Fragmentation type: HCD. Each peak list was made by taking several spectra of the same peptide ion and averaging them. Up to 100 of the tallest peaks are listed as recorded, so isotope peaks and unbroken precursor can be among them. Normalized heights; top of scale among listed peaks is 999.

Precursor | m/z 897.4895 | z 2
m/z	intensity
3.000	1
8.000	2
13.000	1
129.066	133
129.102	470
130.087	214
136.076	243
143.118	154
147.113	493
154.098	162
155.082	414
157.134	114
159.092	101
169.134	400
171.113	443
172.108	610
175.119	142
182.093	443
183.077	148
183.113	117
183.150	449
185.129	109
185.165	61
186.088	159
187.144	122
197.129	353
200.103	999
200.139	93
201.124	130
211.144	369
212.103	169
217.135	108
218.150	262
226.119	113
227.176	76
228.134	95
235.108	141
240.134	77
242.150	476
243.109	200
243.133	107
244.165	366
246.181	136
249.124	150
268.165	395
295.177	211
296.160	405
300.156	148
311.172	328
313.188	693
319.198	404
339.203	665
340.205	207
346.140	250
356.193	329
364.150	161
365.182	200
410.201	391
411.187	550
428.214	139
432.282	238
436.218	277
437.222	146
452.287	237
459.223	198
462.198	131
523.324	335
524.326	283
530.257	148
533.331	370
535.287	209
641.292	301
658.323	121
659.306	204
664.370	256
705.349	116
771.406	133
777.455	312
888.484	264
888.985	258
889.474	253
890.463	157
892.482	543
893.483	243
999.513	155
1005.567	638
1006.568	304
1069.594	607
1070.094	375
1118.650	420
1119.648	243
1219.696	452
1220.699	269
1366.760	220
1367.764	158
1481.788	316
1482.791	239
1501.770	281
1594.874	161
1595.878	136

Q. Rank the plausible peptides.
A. QAIDFTLLDLMTLTAK (0.99)

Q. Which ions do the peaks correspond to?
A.
y(1)-H2O	129.102
y(1)-NH3	130.087
y(1)	147.113
int(AI-CO)	157.134
a(2)	172.108
b(2)-H2O	182.093
b(2)-NH3	183.077
int(AI)	185.129
b(2)	200.103
y(2)-H2O	200.139
y(2)-NH3	201.124
y(2)	218.150
int(LL)	227.176
int(FT)	249.124
b(3)-H2O	295.177
b(3)-NH3	296.160
int(AID)	300.156
b(3)	313.188
y(3)	319.198
int(DFT-H2O)	346.140
int(DFT)	364.150
b(4)-H2O	410.201
b(4)-NH3	411.187
b(4)	428.214
y(4)	432.282
y(5)	533.331
b(6)-H2O	658.323
b(6)-NH3	659.306
y(6)	664.370
b(7)-H2O	771.406
y(7)	777.455
precursor-H2O^2	888.484
precursor-H2O^2 M+1	888.985
precursor-H2O^2 M+2	889.474
y(8)	892.482
y(8) M+1	893.483
b(9)-H2O	999.513
y(9)	1005.567
y(9) M+1	1006.568
y(10)	1118.650
y(10) M+1	1119.648
y(11)	1219.696
y(11) M+1	1220.699
y(12)	1366.760
y(12) M+1	1367.764
y(13)	1481.788
y(13) M+1	1482.791
y(14)	1594.874
y(14) M+1	1595.878

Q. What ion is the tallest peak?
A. At m/z 200.103 the ion is b(2), which denotes the first 2 residues (QA), charge 1+.